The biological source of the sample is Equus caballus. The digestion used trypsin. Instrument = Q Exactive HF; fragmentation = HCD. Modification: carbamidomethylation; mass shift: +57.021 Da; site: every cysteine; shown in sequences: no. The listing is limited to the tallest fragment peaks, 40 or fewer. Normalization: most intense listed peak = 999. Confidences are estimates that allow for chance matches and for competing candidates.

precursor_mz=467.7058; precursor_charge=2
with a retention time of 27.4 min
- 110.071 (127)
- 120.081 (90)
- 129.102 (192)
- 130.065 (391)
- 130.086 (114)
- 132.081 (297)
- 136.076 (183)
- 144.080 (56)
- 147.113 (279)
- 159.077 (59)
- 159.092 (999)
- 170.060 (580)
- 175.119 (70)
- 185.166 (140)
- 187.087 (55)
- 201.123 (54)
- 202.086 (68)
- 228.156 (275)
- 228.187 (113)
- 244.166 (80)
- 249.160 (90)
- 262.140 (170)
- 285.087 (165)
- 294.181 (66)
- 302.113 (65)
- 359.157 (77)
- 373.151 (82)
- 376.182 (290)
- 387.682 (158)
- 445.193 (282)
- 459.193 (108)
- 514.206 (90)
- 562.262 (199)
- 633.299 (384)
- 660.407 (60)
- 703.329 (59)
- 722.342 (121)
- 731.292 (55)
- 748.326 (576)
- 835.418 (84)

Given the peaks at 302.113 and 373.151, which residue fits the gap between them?
The peaks are 71.038 apart, matching alanine (A) with residue mass 71.037.

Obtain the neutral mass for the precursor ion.
933.397 Da, the result of (m/z minus 1.00728) times 2.

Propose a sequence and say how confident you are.
WDAWNDK (prob. 99%)

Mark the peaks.
147.11 is y1; 262.14 is y2; 376.18 is y3; 562.26 is y4; 633.30 is y5; 748.33 is y6; 302.11 is b2; 373.15 is b3; 129.10 is y1-H2O; 130.09 is y1-NH3; 359.16 is y3-NH3; 459.19 is p-NH3++; 159.09 is imm W

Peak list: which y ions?
y1, y2, y3, y4, y5 and y6.

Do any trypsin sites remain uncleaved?
No.

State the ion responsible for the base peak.
m/z 159.092 represents imm W, namely the immonium ion of tryptophan.